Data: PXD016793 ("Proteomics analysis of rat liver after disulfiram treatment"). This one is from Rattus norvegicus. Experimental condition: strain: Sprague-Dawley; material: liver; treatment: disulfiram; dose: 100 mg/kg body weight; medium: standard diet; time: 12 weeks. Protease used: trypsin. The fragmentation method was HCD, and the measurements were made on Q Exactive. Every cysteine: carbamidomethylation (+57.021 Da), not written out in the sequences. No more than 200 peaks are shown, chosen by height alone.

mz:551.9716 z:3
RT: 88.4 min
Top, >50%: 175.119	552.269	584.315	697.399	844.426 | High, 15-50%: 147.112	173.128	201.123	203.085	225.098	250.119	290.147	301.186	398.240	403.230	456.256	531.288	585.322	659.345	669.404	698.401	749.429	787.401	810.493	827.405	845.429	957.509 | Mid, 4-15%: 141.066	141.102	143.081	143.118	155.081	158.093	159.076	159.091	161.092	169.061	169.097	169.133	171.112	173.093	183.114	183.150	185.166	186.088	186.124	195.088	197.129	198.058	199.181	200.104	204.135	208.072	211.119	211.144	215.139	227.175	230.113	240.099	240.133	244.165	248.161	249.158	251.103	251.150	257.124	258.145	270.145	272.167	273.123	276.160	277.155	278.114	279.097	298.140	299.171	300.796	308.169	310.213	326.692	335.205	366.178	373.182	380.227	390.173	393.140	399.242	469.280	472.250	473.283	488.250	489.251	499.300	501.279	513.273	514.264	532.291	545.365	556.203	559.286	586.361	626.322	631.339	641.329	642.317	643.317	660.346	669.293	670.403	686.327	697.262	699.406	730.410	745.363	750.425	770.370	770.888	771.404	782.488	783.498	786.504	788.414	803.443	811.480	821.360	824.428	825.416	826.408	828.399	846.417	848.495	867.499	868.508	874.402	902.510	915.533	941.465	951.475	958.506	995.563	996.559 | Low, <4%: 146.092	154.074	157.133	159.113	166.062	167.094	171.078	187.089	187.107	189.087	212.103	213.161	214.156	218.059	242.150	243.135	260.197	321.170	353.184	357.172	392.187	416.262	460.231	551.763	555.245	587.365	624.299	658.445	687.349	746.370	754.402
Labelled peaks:
* 844.426 = y7
* 697.399 = b6
* 584.315 = b5
* 175.119 = y1
* 659.345 = y5
* 845.429 = y7 M+1
* 698.401 = b6 M+1
* 531.288 = y4
* 669.404 = a6
* 585.322 = b5 M+1
* 456.256 = b4
* 787.401 = y6
* 827.405 = y7-17
* 403.230 = y3
* 290.147 = y2
* 957.509 = y8
* 642.317 = y5-17
* 867.499 = b8
* 186.088 = GQ internal
* 660.346 = y5 M+1
* 199.181 = LL-28 internal
* 995.563 = b9
* 958.506 = y8 M+1
* 670.403 = a6 M+1
* 158.093 = y1-17
* 211.119 = b2-17
* 171.112 = LG internal
* 643.317 = y5-17 M+1
* 514.264 = y4-17
* 273.123 = y2-17
* 513.273 = y4-18
* 699.406 = b6 M+2
* 257.124 = QQ internal
* 143.118 = LG-28 internal
* 299.171 = LGQ internal
* 532.291 = y4 M+1
* 227.175 = LL internal
* 868.508 = b8 M+1
* 996.559 = b9 M+1
* 321.170 = y5-18^2+
* 242.150 = QL internal
* 214.156 = QL-28 internal
* 187.089 = GQ internal M+1
Ranking:
1) ARLDQLLGQQQLDR (75%)
2) ARLDQILGQQQLDR (25%)
Leucine and isoleucine cannot be told apart here.
Neutral mass: 1652.893 Da
Probably co-isolated: NYDYILSTGCAPPGK [z=3] - y1 147.112, y2 204.135, b2 278.114, y3 301.186, b3 393.140, y4 398.240, y5 469.280, b4 556.203, y7 686.327, y9 874.402